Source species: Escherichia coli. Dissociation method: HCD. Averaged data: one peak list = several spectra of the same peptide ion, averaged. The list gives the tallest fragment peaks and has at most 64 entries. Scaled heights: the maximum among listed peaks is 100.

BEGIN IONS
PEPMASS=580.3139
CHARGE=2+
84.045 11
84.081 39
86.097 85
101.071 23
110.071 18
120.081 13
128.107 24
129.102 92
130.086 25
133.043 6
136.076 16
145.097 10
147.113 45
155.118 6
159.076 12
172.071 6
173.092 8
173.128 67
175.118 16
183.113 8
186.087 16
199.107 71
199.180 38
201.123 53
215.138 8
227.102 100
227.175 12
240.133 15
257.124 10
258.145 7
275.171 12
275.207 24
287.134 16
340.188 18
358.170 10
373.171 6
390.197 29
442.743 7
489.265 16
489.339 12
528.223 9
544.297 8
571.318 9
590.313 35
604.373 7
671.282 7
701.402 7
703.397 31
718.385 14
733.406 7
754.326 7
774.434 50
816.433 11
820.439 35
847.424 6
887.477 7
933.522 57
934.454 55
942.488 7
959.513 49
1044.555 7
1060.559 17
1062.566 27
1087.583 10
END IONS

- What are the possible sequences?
  PELSEDTIKK
P(correct): 99%

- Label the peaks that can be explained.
  * 227.102 = b2
* 129.102 = y1-H2O
* 86.097 = Imm-L/I
* 199.107 = a2
* 933.522 = y8
* 147.113 = y1
* 84.081 = Imm-K-NH3
* 820.439 = y7
* 1062.566 = y9
* 130.086 = y1-NH3
* 275.207 = y2
* 340.188 = b3
* 489.339 = y4
* 84.045 = Imm-E-H2O
* 754.326 = b7-H2O
* 1044.555 = y9-H2O
* 733.406 = y6
* 671.282 = b6

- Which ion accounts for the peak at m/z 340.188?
  What appears at m/z 340.188 is b3, namely the first 3 residues (PEL), charge 1+.

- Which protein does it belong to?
  Phosphoenolpyruvate carboxylase (ppc, P00864), residues 115 to 124.